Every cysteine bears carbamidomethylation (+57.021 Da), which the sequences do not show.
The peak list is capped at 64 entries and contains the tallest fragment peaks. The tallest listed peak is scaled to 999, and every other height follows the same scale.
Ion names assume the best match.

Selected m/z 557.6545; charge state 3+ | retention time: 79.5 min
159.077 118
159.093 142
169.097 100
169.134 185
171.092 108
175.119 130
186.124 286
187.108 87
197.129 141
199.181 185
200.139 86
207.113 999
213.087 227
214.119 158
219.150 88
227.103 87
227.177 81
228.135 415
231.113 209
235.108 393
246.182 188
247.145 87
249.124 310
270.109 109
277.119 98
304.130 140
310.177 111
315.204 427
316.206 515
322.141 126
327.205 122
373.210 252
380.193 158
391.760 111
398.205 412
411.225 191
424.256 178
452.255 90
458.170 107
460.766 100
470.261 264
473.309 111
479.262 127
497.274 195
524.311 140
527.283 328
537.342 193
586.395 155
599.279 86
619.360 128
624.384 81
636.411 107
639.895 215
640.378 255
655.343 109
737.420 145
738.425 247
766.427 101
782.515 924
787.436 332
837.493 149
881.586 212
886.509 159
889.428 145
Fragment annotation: {"246.182": "y2+ +VK", "473.309": "y4+ +NI", "586.395": "y5+ +I", "782.515": "y7+ +PV", "391.760": "y7++", "881.586": "y8+ +V", "639.895": "y12++", "235.108": "b2+ +YA", "322.141": "b3+ +S", "304.130": "b3-H2O+", "207.113": "a2+", "270.109": "int. PDG", "327.205": "int. VIN", "398.205": "int. PDGK", "424.256": "int. PVIN", "497.274": "int. PDGKV", "537.342": "int. PVINI", "636.411": "int. PVINIV"}
Sequences that fit: {"YASAPDGKVPVINIVK": 0.99}
Modifications: none
Molecular formula: C77H127N19O22
Theoretical neutral mass: 1669.9403 Da
Precursor error: +0.8 ppm
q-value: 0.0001
Observed mass: 1669.942 Da
Residues the ladder does not order: Y1-A2, P5-K8, P10-V11, N13-I14, V15-K16

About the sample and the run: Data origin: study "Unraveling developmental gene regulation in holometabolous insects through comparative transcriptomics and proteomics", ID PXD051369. The sample material stems from Bombyx mori. Conditions of this sample: material: whole animal; time: egg, freshly laid (white); stage: egg. Protease: trypsin. Recorded with HCD fragmentation (instrument: Orbitrap Exploris 480).